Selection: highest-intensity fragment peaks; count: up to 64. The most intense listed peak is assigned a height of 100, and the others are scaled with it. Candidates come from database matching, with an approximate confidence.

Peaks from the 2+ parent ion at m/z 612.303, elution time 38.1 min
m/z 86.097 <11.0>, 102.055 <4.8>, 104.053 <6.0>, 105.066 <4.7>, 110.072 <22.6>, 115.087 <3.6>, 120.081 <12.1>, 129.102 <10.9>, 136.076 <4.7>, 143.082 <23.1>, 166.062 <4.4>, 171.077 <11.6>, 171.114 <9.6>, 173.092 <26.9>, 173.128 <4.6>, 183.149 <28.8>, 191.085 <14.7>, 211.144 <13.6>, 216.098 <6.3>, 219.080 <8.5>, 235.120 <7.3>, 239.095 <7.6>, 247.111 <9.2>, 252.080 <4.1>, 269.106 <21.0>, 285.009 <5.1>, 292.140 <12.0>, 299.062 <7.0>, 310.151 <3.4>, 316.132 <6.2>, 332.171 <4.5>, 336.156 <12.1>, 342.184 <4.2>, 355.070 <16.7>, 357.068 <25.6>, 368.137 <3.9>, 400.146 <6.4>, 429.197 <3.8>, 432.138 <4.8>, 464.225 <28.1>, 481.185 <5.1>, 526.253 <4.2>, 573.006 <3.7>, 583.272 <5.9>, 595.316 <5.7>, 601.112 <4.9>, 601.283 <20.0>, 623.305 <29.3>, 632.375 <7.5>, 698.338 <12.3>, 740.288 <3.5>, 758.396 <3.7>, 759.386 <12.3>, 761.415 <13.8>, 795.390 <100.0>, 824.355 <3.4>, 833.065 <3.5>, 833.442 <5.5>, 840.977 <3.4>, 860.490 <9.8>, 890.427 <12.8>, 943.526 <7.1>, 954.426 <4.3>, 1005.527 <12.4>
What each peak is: y8 at 795.390, internal-PPHPGH at 623.305, y5 at 464.225, y2 at 173.092, imm. H at 110.072, y6 at 601.283, a2 at 191.085, y10 at 1005.527, y7 at 698.338, y3-18 at 292.140, imm. L/I at 86.097, b2 at 219.080, b3 at 316.132, imm. M at 104.053, internal-PPH at 332.171, internal-PHPGH at 526.253, internal-HPGH at 429.197, y3 at 310.151
Best match: AM(+15.99)PLPPHPGHPG
Probability correct: 99%
Runners-up: none close
Modified residues: oxidation on M2
Molecular formula: C55H82N16O14S
Theoretical neutral mass: 1222.5917 Da
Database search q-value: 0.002
Measured neutral mass: 1222.591 Da
Order not fixed by the main ion series: A1-M2, P8-G9, P11-G12

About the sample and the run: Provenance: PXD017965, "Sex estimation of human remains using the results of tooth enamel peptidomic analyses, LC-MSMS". Sample origin: Homo sapiens. The study tests whether LC-MS/MS peptidomics of tooth enamel can estimate the sex of human remains by detecting X- and Y-chromosome amelogenin peptides. Teeth from 23 individuals of different archaeological age, preservation state and tooth generation (deciduous and permanent) were acid-etched and analysed. Two teeth were etched three times in succession; the others were etched once. Conditions of this sample: material: tooth enamel (archaeological remains). Note that the peptides were measured with no protease digestion. Acquisition instrument: Q Exactive.